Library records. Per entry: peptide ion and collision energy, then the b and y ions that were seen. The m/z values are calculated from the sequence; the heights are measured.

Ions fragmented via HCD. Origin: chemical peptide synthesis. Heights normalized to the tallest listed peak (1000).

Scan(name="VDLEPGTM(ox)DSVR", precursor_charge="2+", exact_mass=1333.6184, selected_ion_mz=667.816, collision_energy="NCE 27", ms2=[(175.119, 20, "y1"), (215.103, 80, "b2"), (328.187, 210, "b3"), (361.219, 30, "y3"), (391.179, 10, "y7++"), (439.705, 610, "y8++"), (457.229, 120, "b4"), (476.246, 20, "y4"), (623.282, 20, "y5"), (724.329, 20, "y6"), (781.351, 60, "y7"), (878.404, 1000, "y8"), (1007.446, 70, "y9"), (1120.530, 30, "y10"), (1235.557, 20, "y11")])

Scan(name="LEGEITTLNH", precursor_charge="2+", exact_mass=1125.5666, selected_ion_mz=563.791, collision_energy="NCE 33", ms2=[(156.077, 610, "y1"), (243.134, 880, "b2"), (270.120, 710, "y2"), (300.155, 350, "b3"), (383.204, 340, "y3"), (429.198, 220, "b4"), (484.251, 480, "y4"), (585.299, 800, "y5"), (698.383, 420, "y6"), (827.426, 100, "y7"), (884.447, 1000, "y8"), (1013.490, 220, "y9")])

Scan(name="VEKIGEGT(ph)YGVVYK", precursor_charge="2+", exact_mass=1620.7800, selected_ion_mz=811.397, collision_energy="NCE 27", ms2=[(147.113, 150, "y1"), (229.118, 80, "b2"), (310.176, 550, "y2"), (357.213, 220, "b3"), (409.245, 190, "y3"), (470.297, 540, "b4"), (527.319, 80, "b5"), (565.334, 50, "y5"), (607.279, 50, "b11++"), (633.294, 40, "y11++"), (656.361, 200, "b6"), (656.813, 50, "b12++"), (697.342, 760, "y12++"), (713.383, 40, "b7"), (761.863, 240, "y13++"), (909.412, 70, "y7"), (966.433, 380, "y8"), (1057.460, 30, "b9"), (1095.476, 80, "y9"), (1114.482, 40, "b10"), (1152.497, 1000, "y10"), (1213.550, 180, "b11"), (1265.581, 420, "y11"), (1312.618, 360, "b12"), (1393.676, 50, "y12"), (1475.682, 50, "b13")])

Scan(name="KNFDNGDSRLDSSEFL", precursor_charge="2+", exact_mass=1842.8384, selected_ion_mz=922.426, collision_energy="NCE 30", ms2=[(132.102, 80, "y1"), (243.145, 240, "b2"), (279.170, 500, "y2"), (390.214, 190, "b3"), (408.213, 30, "y3"), (505.241, 470, "b4"), (517.736, 30, "b9++"), (574.278, 40, "b10++"), (582.277, 50, "y5"), (619.283, 60, "b5"), (631.792, 390, "b11++"), (675.308, 100, "b12++"), (676.305, 40, "b6"), (718.824, 160, "b13++"), (783.345, 1000, "b14++"), (791.332, 420, "b7"), (856.879, 780, "b15++"), (858.379, 60, "y15++"), (966.489, 30, "y8"), (1034.465, 60, "b9"), (1053.521, 680, "y9"), (1147.549, 40, "b10"), (1168.548, 80, "y10"), (1225.570, 220, "y11"), (1262.576, 160, "b11"), (1339.612, 370, "y12"), (1454.639, 100, "y13"), (1565.683, 30, "b14"), (1601.708, 60, "y14")])

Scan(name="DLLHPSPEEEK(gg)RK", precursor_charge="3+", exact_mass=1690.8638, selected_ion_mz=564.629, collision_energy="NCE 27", ms2=[(229.118, 120, "b2"), (273.180, 30, "y3++"), (337.701, 20, "y4++"), (342.202, 20, "b3"), (402.222, 50, "y5++"), (479.261, 160, "b4"), (515.270, 140, "y7++"), (545.352, 20, "y3"), (558.786, 70, "y8++"), (607.312, 1000, "y9++"), (663.346, 10, "b6"), (674.394, 20, "y4"), (675.842, 320, "y10++"), (732.384, 90, "y11++"), (803.437, 20, "y5"), (889.441, 20, "b8"), (1029.532, 30, "y7"), (1116.564, 20, "y8"), (1213.617, 20, "y9")])

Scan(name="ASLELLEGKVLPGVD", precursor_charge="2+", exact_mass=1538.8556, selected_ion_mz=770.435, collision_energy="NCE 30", ms2=[(134.045, 30, "y1"), (159.076, 20, "b2"), (233.113, 100, "y2"), (272.160, 40, "b3"), (290.135, 40, "y3"), (387.187, 1000, "y4"), (401.203, 180, "b4"), (500.271, 120, "y5"), (514.287, 140, "b5"), (627.371, 90, "b6"), (727.435, 20, "y7"), (756.414, 70, "b7"), (784.456, 130, "y8"), (813.435, 30, "b8"), (913.499, 130, "y9"), (941.530, 40, "b9"), (1026.583, 120, "y10"), (1040.599, 190, "b10"), (1139.667, 60, "y11"), (1153.683, 300, "b11"), (1268.710, 20, "y12"), (1307.757, 50, "b13")])

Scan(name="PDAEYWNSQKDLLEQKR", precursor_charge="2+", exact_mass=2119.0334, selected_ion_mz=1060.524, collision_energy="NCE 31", ms2=[(175.119, 440, "y1"), (213.087, 210, "b2"), (284.124, 240, "b3"), (303.214, 150, "y2"), (413.167, 590, "b4"), (431.272, 320, "y3"), (560.315, 250, "y4"), (576.230, 430, "b5"), (673.399, 230, "y5"), (679.873, 110, "y11++"), (762.309, 240, "b6"), (772.913, 280, "y12++"), (786.483, 610, "y6"), (854.444, 570, "y13++"), (876.352, 140, "b7"), (901.510, 490, "y7"), (918.966, 170, "y14++"), (954.484, 1000, "y15++"), (963.384, 80, "b8"), (1011.998, 200, "y16++"), (1029.605, 380, "y8"), (1091.443, 50, "b9"), (1157.664, 230, "y9"), (1219.538, 60, "b10"), (1244.696, 600, "y10"), (1334.565, 140, "b11"), (1358.739, 770, "y11"), (1447.649, 60, "b12"), (1544.818, 490, "y12"), (1689.776, 40, "b14"), (1707.881, 100, "y13")])

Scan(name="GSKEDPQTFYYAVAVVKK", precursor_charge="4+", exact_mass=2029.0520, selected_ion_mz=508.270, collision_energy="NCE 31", ms2=[(137.081, 70, "b3++"), (145.061, 70, "b2"), (147.113, 290, "y1"), (237.176, 70, "y4++"), (259.116, 30, "b5++"), (272.694, 170, "y5++"), (273.156, 50, "b3"), (275.208, 290, "y2"), (307.643, 120, "b6++"), (322.229, 100, "y6++"), (357.747, 60, "y7++"), (371.672, 160, "b7++"), (374.276, 330, "y3"), (396.566, 30, "y10+++"), (402.198, 70, "b4"), (422.196, 90, "b8++"), (439.279, 200, "y8++"), (473.345, 370, "y4"), (495.730, 30, "b9++"), (505.285, 70, "y13+++"), (517.225, 1000, "b5"), (520.811, 350, "y9++"), (544.382, 880, "y5"), (594.345, 240, "y10++"), (614.278, 90, "b6"), (643.450, 350, "y6"), (644.869, 250, "y11++"), (658.351, 30, "y17+++"), (694.312, 20, "b12++"), (714.487, 450, "y7"), (742.337, 130, "b7"), (843.384, 40, "b8"), (877.551, 310, "y8"), (1040.614, 180, "y9")])

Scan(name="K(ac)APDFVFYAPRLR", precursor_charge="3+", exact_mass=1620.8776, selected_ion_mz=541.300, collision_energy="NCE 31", ms2=[(175.119, 20, "y1"), (242.150, 70, "b2"), (461.767, 30, "y7++"), (511.301, 30, "y8++"), (541.357, 20, "y4"), (584.835, 250, "y9++"), (612.394, 10, "y5"), (642.348, 110, "y10++"), (690.875, 1000, "y11++"), (726.393, 100, "y12++"), (775.457, 20, "y6"), (922.526, 30, "y7")])